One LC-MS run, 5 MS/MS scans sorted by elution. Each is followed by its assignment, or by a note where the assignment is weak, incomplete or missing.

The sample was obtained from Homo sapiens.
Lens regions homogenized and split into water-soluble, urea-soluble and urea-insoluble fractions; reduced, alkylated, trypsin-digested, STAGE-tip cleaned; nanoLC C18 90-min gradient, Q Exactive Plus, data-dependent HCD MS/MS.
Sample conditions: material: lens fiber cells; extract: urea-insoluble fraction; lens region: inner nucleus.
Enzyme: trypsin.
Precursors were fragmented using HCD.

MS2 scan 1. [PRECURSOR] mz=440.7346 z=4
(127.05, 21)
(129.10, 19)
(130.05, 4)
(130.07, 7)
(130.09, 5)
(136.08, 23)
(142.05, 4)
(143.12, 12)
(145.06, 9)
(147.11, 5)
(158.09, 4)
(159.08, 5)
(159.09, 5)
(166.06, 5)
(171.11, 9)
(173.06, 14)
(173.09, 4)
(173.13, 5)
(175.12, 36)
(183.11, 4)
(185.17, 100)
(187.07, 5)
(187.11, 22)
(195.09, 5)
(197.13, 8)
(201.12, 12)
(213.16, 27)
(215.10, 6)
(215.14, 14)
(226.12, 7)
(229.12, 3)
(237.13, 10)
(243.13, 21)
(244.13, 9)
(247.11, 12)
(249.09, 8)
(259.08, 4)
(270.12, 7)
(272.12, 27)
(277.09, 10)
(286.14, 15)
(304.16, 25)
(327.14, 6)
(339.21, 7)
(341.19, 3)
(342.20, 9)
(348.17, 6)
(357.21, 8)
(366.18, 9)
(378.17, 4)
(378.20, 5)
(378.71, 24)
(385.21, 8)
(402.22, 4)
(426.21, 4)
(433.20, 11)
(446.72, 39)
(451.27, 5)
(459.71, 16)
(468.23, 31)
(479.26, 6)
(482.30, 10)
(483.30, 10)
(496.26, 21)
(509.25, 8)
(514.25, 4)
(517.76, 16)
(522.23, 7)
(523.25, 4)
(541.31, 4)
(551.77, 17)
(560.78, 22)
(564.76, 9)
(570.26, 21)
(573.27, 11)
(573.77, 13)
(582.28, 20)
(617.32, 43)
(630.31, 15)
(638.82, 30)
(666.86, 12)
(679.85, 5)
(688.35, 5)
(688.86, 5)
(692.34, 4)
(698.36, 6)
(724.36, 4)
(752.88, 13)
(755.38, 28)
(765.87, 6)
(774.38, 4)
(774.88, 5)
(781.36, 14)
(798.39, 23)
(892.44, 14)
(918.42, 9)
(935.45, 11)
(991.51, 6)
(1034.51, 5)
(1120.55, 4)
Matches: not identified

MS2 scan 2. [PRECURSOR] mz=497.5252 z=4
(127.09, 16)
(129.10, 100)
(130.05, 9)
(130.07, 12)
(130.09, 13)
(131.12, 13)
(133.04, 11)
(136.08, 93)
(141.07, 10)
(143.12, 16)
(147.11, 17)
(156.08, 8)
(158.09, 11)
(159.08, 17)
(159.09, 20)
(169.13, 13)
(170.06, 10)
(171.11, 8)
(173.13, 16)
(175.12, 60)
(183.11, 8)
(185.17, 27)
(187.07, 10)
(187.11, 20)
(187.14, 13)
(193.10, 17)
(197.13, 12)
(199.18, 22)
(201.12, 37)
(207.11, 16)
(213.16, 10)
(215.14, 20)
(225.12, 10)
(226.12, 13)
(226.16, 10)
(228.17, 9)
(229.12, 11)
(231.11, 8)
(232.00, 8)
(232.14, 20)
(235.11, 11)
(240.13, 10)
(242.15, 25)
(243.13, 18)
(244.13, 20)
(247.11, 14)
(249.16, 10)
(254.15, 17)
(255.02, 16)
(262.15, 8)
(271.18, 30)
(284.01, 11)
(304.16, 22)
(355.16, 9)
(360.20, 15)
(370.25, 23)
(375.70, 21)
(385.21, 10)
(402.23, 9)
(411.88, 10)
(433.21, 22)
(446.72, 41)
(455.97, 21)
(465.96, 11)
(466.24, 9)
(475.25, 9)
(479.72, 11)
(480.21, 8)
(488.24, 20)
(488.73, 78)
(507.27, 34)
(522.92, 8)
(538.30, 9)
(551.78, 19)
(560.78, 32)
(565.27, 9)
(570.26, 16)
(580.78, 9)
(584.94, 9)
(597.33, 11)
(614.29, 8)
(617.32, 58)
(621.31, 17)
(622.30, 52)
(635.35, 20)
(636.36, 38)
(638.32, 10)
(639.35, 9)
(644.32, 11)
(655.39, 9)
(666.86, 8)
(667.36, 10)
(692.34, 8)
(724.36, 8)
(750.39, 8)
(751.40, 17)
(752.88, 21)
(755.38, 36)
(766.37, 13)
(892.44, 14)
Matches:
1. VK(+43.01)VLGDVIEVHGKHEER (prob. 0.75)
2. (+43.01)-VKVLGDVIEVHGKHEER (prob. 0.15)
Same sequence; the site is what is uncertain.
Ion assignments under the best match:
m/z 175.12: y1
m/z 304.16: y2
m/z 570.26: y4
m/z 755.38: y6
m/z 892.44: y7
m/z 446.72: y7 2+
m/z 560.78: y9 2+
m/z 617.32: y10 2+
m/z 411.88: y10 3+
m/z 666.86: y11 2+
m/z 724.36: y12 2+
m/z 752.88: y13 2+
m/z 271.18: b2
m/z 370.25: b3
m/z 158.09: y1-NH3
m/z 551.78: y9-H2O 2+
m/z 254.15: b2-NH3
m/z 127.09: b2-H2O 2+
m/z 636.36: b12-H2O 2+
m/z 667.36: y11 2+ iso1

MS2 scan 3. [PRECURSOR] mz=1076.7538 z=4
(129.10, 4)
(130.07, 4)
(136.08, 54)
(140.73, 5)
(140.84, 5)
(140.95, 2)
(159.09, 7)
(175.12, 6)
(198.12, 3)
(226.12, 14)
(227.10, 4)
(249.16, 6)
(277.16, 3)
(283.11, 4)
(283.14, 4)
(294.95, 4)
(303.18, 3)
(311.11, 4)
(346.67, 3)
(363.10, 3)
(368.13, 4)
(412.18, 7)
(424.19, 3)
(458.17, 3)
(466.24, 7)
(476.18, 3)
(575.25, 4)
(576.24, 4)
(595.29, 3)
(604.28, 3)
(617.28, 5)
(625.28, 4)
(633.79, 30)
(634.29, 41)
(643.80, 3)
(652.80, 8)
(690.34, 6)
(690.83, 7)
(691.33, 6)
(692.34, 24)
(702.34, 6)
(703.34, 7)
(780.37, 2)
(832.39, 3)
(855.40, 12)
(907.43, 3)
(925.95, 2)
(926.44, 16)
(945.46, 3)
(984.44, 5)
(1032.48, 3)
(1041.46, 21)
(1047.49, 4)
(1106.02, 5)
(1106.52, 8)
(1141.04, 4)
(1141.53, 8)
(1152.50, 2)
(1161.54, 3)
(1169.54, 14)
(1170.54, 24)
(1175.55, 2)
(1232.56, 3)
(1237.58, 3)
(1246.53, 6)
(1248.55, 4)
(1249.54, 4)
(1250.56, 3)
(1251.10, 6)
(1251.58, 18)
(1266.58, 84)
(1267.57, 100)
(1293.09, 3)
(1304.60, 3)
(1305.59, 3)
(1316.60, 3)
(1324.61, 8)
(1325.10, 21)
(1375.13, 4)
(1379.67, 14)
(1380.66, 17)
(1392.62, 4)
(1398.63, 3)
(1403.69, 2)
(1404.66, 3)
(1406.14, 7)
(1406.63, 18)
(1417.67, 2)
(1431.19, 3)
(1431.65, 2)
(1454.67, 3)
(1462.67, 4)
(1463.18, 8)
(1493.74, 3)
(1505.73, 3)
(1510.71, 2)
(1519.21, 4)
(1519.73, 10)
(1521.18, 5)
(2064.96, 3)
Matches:
1. C(+57.02)N(+0.98)SIKVEGGTWAVYERPN(+0.98)FAGYM(+15.99)YILPQGEYPEYQR (prob. 0.95)
Monoisotopic mass: 4302.9667 Da; Share of listed intensity explained: 80%
Ion assignments:
m/z 175.12: y1
m/z 303.18: y2
m/z 466.24: y3
m/z 595.29: y4
m/z 692.34: y5
m/z 346.67: y5 2+
m/z 855.40: y6
m/z 984.44: y7
m/z 1041.46: y8
m/z 1169.54: y9
m/z 1266.58: y10
m/z 633.79: y10 2+
m/z 1379.67: y11
m/z 690.34: y11 2+
m/z 363.10: b3
m/z 476.18: b4
m/z 604.28: b5
m/z 703.34: b6
m/z 832.39: b7
m/z 1047.49: b10
m/z 617.28: b11 2+
m/z 1304.60: b12
m/z 652.80: b12 2+
m/z 702.34: b13 2+
m/z 926.44: b16 2+
m/z 1032.48: b18 2+
m/z 1106.02: b19 2+
m/z 1141.53: b20 2+
m/z 780.37: b21 3+
m/z 1251.58: b22 2+
m/z 1325.10: b23 2+
m/z 1406.63: b24 2+
m/z 1463.18: b25 2+
m/z 1519.73: b26 2+
m/z 1152.50: y9-NH3
m/z 1248.55: y10-H2O
m/z 1249.54: y10-NH3
m/z 625.28: y10-NH3 2+
m/z 458.17: b4-H2O
m/z 643.80: b12-H2O 2+
m/z 1161.54: b21-NH3 2+
m/z 1316.60: b23-NH3 2+
m/z 1454.67: b25-NH3 2+
m/z 1510.71: b26-H2O 2+
m/z 198.12: int PQ-CO
m/z 226.12: int PQ
m/z 227.10: int PE
m/z 249.16: int YI-CO
m/z 277.16: int YI
m/z 283.11: int YM(+15.99)-CO
m/z 283.14: int PQG
m/z 311.11: int YM(+15.99)
m/z 368.13: int GYM(+15.99)
m/z 412.18: int PQGE
m/z 424.19: int M(+15.99)YI
m/z 575.25: int PQGEY
m/z 136.08: imm(Y)
m/z 159.09: imm(W)
m/z 634.29: y10 2+ iso1
m/z 690.83: y11 2+ iso1
m/z 1106.52: b19 2+ iso1
m/z 1267.57: y10 iso1

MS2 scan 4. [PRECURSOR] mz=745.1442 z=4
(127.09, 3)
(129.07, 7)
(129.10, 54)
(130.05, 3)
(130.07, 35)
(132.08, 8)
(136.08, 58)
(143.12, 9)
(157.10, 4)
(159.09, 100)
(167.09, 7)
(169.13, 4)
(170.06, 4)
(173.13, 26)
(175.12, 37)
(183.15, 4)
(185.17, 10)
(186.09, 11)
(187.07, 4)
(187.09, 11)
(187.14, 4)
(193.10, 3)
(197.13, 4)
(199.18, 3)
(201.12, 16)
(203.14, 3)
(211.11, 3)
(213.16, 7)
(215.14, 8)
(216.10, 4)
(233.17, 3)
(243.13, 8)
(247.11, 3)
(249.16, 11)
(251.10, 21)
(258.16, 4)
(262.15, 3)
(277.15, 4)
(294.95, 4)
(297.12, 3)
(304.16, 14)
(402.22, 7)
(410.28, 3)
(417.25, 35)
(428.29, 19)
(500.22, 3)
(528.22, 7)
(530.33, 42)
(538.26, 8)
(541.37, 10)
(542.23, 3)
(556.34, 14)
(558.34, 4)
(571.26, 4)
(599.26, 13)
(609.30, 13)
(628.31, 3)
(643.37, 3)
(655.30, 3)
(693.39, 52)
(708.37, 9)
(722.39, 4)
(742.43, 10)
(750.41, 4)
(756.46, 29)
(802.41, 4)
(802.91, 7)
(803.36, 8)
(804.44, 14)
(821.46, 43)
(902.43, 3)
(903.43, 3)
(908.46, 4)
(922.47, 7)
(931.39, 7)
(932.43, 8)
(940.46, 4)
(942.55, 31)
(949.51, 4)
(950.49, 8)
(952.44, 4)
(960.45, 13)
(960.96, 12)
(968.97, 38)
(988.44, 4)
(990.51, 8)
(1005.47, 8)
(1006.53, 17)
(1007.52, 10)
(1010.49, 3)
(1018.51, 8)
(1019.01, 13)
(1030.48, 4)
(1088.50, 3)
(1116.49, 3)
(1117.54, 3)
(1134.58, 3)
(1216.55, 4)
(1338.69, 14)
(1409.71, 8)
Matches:
1. SLKVLSGAWVGFEH(+57.02)AGFQGQQYILER (prob. 0.85)
Monoisotopic mass: 2976.5246 Da; Share of listed intensity explained: 68%
Ion assignments:
m/z 175.12: y1
m/z 304.16: y2
m/z 417.25: y3
m/z 530.33: y4
m/z 693.39: y5
m/z 821.46: y6
m/z 949.51: y7
m/z 1006.53: y8
m/z 1338.69: y11
m/z 1409.71: y12
m/z 802.41: y13 2+
m/z 940.46: y15 2+
m/z 968.97: y16 2+
m/z 1018.51: y17 2+
m/z 201.12: b2
m/z 428.29: b4
m/z 541.37: b5
m/z 756.46: b8
m/z 942.55: b9
m/z 922.47: b17 2+
m/z 804.44: y6-NH3
m/z 402.22: y6-H2O 2+
m/z 960.45: y16-NH3 2+
m/z 410.28: b4-H2O
m/z 173.13: a2
m/z 129.07: int GA
m/z 129.10: int VG-CO
m/z 157.10: int VG
m/z 185.17: int VL-CO
m/z 186.09: int QG
m/z 213.16: int VL
m/z 215.14: int LE-CO
m/z 216.10: int SGA
m/z 243.13: int LE
m/z 249.16: int YI-CO
m/z 277.15: int YI
m/z 528.22: int GFEH(+57.02)
m/z 542.23: int FEH(+57.02)A
m/z 136.08: imm(Y)
m/z 159.09: imm(W)
m/z 802.91: y13 2+ iso1

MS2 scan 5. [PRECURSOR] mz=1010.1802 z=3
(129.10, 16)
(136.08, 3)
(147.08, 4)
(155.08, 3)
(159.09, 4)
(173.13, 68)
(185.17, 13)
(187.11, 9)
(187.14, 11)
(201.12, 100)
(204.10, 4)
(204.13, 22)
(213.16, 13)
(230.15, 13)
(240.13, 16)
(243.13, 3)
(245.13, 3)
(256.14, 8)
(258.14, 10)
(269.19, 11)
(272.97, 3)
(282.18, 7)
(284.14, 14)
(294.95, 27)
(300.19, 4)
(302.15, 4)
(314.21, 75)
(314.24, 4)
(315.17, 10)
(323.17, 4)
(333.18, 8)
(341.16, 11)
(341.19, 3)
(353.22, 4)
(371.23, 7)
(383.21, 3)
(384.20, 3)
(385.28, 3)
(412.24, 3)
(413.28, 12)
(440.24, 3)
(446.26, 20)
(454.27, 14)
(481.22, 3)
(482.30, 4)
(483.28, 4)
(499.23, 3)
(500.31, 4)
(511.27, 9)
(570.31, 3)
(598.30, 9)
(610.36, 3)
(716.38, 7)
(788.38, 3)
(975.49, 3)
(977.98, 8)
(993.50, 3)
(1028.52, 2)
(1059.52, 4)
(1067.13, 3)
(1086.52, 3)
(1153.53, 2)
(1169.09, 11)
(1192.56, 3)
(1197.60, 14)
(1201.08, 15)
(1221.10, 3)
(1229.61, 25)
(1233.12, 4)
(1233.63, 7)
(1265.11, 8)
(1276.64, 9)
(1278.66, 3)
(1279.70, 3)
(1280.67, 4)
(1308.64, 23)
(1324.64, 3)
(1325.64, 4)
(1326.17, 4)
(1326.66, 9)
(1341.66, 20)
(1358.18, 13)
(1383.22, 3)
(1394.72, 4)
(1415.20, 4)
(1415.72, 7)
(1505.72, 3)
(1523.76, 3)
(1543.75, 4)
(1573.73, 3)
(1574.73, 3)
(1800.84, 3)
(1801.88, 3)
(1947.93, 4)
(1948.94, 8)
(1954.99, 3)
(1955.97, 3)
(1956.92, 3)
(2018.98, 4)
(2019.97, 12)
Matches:
1. SIIVSAGPWVAFEQSNFRGEM(+15.99)FILEK(+57.02) (prob. 0.65)
2. SIIVSAGPWVAFEQSNFRGEM(+15.99)FILE(+57.02)K (prob. 0.10)
Same sequence; the site is what is uncertain.
Ion assignments under the best match:
m/z 204.13: y1
m/z 333.18: y2
m/z 446.26: y3
m/z 598.30: y9 2+
m/z 1543.75: y12
m/z 1800.84: y14
m/z 1947.93: y15
m/z 2018.98: y16
m/z 1059.52: y17 2+
m/z 1201.08: y19 2+
m/z 1229.61: y20 2+
m/z 1265.11: y21 2+
m/z 1308.64: y22 2+
m/z 1358.18: y23 2+
m/z 201.12: b2
m/z 314.21: b3
m/z 413.28: b4
m/z 500.31: b5
m/z 187.11: y1-NH3
m/z 315.17: y2-H2O
m/z 1325.64: y10-NH3
m/z 1169.09: y19-CH4SO 2+
m/z 1192.56: y19-NH3 2+
m/z 1197.60: y20-CH4SO 2+
m/z 1221.10: y20-NH3 2+
m/z 1233.12: y21-CH4SO 2+
m/z 1276.64: y22-CH4SO 2+
m/z 1326.17: y23-CH4SO 2+
m/z 482.30: b5-H2O
m/z 610.36: b7-H2O
m/z 1153.53: b21-NH3 2+
m/z 173.13: a2
m/z 385.28: a4
m/z 155.08: int GP
m/z 185.17: int IV-CO
m/z 213.16: int IV
m/z 240.13: int VSA-H2O
m/z 243.13: int LE
m/z 256.14: int PW-CO
m/z 258.14: int VSA
m/z 282.18: int IVS-H2O
m/z 284.14: int PW
m/z 300.19: int IVS
m/z 341.16: int GPW
m/z 371.23: int IVSA
m/z 383.21: int PWV
m/z 159.09: imm(W)
m/z 1233.63: y21-CH4SO 2+ iso1
m/z 1326.66: y23-CH4SO 2+ iso1
m/z 1948.94: y15 iso1